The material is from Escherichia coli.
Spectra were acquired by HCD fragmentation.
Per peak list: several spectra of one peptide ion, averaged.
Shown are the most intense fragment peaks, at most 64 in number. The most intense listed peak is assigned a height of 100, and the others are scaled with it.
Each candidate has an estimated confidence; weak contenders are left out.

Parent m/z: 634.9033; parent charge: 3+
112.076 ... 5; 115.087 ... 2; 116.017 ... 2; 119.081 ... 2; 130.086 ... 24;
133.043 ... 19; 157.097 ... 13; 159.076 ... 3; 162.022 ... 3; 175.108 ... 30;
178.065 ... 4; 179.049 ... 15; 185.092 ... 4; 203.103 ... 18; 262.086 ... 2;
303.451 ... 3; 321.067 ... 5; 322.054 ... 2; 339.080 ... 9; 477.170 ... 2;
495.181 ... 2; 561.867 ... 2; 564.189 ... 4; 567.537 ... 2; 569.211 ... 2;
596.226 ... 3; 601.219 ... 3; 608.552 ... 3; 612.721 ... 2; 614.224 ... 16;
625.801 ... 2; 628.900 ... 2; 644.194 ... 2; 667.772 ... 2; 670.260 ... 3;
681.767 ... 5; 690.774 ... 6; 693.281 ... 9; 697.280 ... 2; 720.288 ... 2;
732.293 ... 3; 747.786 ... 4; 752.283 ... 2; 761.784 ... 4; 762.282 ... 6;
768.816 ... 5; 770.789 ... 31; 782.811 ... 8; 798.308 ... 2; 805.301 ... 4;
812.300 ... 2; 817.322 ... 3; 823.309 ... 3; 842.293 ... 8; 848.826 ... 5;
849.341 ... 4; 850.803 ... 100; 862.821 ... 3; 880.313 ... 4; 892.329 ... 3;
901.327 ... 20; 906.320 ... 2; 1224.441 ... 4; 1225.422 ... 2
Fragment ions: C(cam) immonium (133.043); a2 (175.108); y1 (179.049); b2-H2O (185.092); b2 (203.103); int. TC(+57.02) (262.086); y2-H2O (321.067); y2 (339.080); int. C(+57.02)C(+57.02)R (477.170); y4 (564.189); y12 3+ (567.537); y13 3+ (601.219); y9 2+ (612.721); precursor-H2O 3+ (628.900); b10 2+ (670.260); y10-H2O 2+ (681.767); y10 2+ (690.774); y5 (720.288); y11-H2O 2+ (761.784); y11-NH3 2+ (762.282); y11 2+ (770.789); b12 2+ (782.811); y12-NH3 2+ (842.293); y12 2+ (850.803); b13 2+ (862.821); y6 (880.313); y13-H2O 2+ (892.329); y13 2+ (901.327); y9 (1224.441)
Candidate sequences:
- TTC(+57.02)C(+57.02)RPSC(+57.02)C(+57.02)RPQC(+57.02)C(+57.02) [0.99]
PTMs: carbamidomethylation on C3, carbamidomethylation on C4, carbamidomethylation on C8, carbamidomethylation on C9, carbamidomethylation on C13 and carbamidomethylation on C14 | Explained intensity: 68% | Bond coverage: 10 of 13